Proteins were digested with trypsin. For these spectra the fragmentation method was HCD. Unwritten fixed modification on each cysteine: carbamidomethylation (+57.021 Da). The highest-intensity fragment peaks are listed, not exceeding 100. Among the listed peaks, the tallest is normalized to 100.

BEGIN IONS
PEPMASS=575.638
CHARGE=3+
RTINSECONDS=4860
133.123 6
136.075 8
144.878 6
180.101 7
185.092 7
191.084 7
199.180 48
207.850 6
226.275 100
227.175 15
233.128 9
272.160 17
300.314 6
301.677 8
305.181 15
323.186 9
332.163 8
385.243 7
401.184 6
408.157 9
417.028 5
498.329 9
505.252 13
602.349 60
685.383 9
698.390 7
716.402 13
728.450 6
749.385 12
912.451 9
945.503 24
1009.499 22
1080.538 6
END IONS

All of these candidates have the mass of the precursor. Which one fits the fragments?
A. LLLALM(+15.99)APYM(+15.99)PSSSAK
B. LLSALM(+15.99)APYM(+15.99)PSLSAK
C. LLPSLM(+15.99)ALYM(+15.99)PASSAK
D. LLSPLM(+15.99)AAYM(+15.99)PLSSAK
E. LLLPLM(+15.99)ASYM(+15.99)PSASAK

Best fit: B

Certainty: 99%
Peak assignments: 136.075 = Y immonium, 185.092 = PS internal, 199.180 = a2, 227.175 = b2, 272.160 = LSA internal, 301.677 = y6 2+, 305.181 = y3, 332.163 = ALM(+15.99) internal, 385.243 = b4, 408.157 = PYM(+15.99) internal, 498.329 = b5, 505.252 = y9 2+, 602.349 = y6, 685.383 = y7-CH4SO, 698.390 = b7-H2O, 716.402 = b7, 749.385 = y7, 912.451 = y8, 945.503 = y9-CH4SO, 1009.499 = y9, 1080.538 = y10